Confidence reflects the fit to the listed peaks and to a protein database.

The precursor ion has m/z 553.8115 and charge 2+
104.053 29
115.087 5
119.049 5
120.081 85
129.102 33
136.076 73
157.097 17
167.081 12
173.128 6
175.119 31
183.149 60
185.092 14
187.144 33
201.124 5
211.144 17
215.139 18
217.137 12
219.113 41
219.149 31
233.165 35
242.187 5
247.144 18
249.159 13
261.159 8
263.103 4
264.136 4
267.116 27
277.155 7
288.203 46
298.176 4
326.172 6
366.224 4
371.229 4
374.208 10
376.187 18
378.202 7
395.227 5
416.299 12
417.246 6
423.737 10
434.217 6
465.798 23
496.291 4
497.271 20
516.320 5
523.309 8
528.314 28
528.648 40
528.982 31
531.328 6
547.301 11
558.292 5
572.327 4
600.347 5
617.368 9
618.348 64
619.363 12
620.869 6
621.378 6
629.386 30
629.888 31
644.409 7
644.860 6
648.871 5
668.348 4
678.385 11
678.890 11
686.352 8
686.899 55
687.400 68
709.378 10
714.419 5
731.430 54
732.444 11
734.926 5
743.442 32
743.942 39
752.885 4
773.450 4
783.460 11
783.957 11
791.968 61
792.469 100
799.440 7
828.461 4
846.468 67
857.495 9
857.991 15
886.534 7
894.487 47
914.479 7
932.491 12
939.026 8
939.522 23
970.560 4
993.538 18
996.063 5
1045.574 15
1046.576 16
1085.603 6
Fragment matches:
* 175.119 = y1+
* 288.203 = y2+
* 416.299 = y3+
* 531.328 = y4+
* 366.224 = y6++
* 846.468 = y7+
* 423.737 = y7++
* 993.538 = y8+
* 497.271 = y8++
* 261.159 = b2+
* 376.187 = b3+
* 600.347 = y5-H2O+
* 714.419 = y6-NH3+
* 828.461 = y7-H2O+
* 558.292 = b5-H2O+
* 233.165 = a2+
* 120.081 = imm(F)
Candidate: LFDLSDKLR - high
PTMs: none | Theoretical neutral mass: 1105.6132 Da | Explained intensity: 20% | Bonds covered: 7 of 8 | Source protein: Glutamate decarboxylase (Amuc_0372, B2UN99) | Organism: Akkermansia muciniphila | Observed mass: 1105.608 Da | Stretches of unproven order: L4-S5

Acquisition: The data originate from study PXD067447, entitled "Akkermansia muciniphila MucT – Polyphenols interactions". Origin (species): Akkermansia muciniphila ATCC BAA-835. Conditions of this sample: strain: MucT (ATCC BAA-835); material: cells; medium: basal medium; treatment: vehicle control; time: 21 h. The enzyme used for digestion was trypsin. Instrument and fragmentation method: Orbitrap Exploris 480, HCD.